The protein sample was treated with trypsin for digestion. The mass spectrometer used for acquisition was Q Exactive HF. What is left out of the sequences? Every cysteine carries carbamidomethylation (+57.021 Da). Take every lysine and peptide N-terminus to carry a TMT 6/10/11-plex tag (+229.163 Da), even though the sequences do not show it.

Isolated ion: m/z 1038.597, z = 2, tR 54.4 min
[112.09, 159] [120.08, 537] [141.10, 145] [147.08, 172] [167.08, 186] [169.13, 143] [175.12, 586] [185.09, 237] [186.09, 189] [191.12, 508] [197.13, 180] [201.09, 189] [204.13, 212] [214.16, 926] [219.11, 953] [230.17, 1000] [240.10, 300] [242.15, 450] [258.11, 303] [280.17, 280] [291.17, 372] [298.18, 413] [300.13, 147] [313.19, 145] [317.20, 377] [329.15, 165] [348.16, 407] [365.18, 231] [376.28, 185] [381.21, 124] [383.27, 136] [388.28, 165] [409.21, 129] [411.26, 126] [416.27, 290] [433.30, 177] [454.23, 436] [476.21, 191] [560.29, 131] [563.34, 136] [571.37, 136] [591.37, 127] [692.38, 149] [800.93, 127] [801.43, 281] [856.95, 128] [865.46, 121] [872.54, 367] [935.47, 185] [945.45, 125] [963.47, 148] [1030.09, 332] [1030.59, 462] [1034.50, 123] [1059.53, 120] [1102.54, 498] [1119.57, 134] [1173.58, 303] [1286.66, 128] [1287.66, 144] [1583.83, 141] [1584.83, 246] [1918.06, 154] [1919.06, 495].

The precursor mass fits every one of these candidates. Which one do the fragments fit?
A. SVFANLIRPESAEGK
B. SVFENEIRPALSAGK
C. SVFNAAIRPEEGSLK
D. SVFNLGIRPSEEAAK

B

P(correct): 99%
Peak identities: 112.09 -> imm R-NH3, 120.08 -> imm F, 230.17 -> cleaved tag, 317.20 -> b_1, 376.28 -> y_1, 388.28 -> a_2, 416.27 -> b_2, 433.30 -> y_2, 563.34 -> b_3, 571.37 -> y_9^2, 591.37 -> y_4, 692.38 -> b_4, 872.54 -> y_7, 935.47 -> b_6